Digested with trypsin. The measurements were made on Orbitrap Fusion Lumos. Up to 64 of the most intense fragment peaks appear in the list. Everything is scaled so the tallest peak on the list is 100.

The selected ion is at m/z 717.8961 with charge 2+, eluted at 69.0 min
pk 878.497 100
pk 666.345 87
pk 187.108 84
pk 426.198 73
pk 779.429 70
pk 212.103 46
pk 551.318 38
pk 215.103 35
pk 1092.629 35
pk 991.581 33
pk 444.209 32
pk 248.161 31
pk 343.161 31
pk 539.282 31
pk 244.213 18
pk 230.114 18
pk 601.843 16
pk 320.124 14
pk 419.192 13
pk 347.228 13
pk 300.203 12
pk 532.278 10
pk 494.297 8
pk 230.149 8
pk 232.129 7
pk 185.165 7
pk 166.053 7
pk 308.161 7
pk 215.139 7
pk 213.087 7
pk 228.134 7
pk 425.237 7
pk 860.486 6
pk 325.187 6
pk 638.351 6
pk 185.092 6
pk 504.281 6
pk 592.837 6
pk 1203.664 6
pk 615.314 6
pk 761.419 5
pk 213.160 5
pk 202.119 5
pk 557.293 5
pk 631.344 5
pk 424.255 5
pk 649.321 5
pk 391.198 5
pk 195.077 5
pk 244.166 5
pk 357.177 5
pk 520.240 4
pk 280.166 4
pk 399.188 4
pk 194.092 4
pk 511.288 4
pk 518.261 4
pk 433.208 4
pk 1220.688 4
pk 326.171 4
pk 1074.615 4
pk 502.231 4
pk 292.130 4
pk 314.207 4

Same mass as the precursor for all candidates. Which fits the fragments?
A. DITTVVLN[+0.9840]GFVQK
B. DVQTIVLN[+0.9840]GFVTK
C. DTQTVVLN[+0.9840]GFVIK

B, that is, DVQTIVLN[+0.9840]GFVTK.

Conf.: 99%
Explained peaks: 185.165 (internal-IV-CO); 187.108 (a2); 202.119 (internal-QT-CO); 212.103 (internal-QT-H2O); 213.160 (internal-IV); 215.103 (b2); 215.139 (internal-TI); 228.134 (internal-VQ); 230.114 (internal-QT); 230.149 (y2-H2O); 248.161 (y2); 314.207 (internal-TIV); 320.124 (internal-N[+0.9840]GF); 343.161 (b3); 347.228 (y3); 419.192 (internal-N[+0.9840]GFV); 426.198 (b4-H2O); 433.208 (internal-LN[+0.9840]GF); 444.209 (b4); 494.297 (y4); 539.282 (b5-H2O); 551.318 (y5); 557.293 (b5); 601.843 (y11-H2O++); 638.351 (b6-H2O); 649.321 (y6-NH3); 666.345 (y6); 761.419 (y7-H2O); 779.429 (y7); 860.486 (y8-H2O); 878.497 (y8); 991.581 (y9); 1074.615 (y10-H2O); 1092.629 (y10); 1203.664 (y11-NH3); 1220.688 (y11)